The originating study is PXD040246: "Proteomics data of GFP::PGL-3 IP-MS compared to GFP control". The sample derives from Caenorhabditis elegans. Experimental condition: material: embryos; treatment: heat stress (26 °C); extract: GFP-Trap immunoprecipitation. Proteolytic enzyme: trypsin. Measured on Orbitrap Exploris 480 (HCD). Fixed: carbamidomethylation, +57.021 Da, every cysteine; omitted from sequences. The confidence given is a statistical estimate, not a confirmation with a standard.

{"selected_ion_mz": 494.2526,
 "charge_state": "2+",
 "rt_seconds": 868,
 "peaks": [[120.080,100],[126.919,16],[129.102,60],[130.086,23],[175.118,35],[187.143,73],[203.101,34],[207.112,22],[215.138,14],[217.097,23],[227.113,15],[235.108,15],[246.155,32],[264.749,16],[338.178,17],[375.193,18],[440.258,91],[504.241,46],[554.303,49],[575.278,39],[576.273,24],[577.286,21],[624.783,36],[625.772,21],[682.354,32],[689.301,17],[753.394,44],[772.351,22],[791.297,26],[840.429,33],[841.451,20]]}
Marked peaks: 175.118 (y1+ +R); 246.155 (y2+ +A); 440.258 (y4+ +PP); 554.303 (y5+ +N); 682.354 (y6+ +Q); 753.394 (y7+ +A); 840.429 (y8+ +S); 235.108 (b2+ +FS); 217.097 (b2-H2O+); 207.112 (a2+); 120.080 (Imm-F)
Match: FSAQNPPAR (prob. 99%)
PTMs: none
Formula: C43H66N14O13
Theoretical neutral mass: 986.4934 Da
Matched intensity: 46%
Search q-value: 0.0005
Source protein: H/ACA ribonucleoprotein complex non-core subunit NAF1 (CELE_F25H8.2, Q19788)
Location: 338-346
Precursor neutral mass: 986.491 Da